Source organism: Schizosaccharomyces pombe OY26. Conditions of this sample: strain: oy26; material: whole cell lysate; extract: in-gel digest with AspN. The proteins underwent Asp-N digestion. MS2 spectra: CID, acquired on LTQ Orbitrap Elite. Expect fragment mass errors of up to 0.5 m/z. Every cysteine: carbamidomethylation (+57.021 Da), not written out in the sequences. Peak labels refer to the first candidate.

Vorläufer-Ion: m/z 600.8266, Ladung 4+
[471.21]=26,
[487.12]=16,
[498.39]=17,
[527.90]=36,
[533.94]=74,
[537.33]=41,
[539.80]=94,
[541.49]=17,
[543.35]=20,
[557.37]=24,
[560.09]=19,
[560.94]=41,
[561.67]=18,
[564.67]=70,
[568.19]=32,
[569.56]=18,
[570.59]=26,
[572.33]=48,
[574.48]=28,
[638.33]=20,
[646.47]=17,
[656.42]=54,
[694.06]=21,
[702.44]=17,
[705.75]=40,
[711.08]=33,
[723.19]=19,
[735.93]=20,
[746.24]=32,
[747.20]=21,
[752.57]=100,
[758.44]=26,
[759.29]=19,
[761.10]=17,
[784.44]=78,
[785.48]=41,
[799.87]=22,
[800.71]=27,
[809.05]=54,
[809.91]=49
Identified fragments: 471.21 = y4 | 646.47 = y10++ | 711.08 = y11++ +E | 809.05 = y13++ +PV | 539.80 = y13+++ | 543.35 = b5 | 656.42 = b6 +L | 784.44 = b7 +K | 705.75 = b12++ | 785.48 = b7 13C
Likeliest peptide: DTVRALKPVEYHTMCKPVKK, probability 0.90
PTMs: only the fixed ones
Calculated monoisotopic mass: 2399.2817 Da
Error: -1.9 ppm
Matched intensity: 33%
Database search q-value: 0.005
Protein: Probable acid phosphatase SPBC4.06 (SPBC4.06, Q9USS6)
Position in protein: 443-462
Protein's organism: Schizosaccharomyces pombe
Order not shown by the fragments: D1-A5, P8-V9, Y11-H12, T13-K16, P17-K20